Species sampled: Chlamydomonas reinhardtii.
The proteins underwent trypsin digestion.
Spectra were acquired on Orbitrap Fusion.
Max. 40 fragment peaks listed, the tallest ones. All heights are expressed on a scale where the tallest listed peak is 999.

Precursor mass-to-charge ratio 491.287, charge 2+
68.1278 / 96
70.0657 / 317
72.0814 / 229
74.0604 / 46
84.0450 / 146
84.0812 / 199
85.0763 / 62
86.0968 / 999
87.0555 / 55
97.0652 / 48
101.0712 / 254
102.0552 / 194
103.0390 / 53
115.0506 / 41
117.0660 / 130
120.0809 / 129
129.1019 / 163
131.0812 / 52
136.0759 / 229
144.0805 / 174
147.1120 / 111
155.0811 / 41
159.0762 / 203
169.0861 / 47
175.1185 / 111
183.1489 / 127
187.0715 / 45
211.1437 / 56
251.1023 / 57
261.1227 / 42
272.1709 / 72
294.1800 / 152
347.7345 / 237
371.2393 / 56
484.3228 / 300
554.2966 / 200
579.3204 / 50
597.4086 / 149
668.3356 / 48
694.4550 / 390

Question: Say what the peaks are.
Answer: imm L/I (86.0968) | y6+ (694.4550) | imm P (70.0657) | y4+ (484.3228) | y6++ (347.7345) | imm V (72.0814) | b2+ (159.0762) | imm E (102.0552) | y5+ (597.4086) | imm E-H2O (84.0450) | internal PL-CO (183.1489) | y1+ (175.1185) | y2+ (272.1709) | y3+ (371.2393) | internal PL (211.1437) | a2+ (131.0812) | a1+ (74.0604) | internal GE (187.0715)

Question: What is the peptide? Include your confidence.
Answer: TGEPLLVPR - 0.99

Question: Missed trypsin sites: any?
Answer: No site was missed.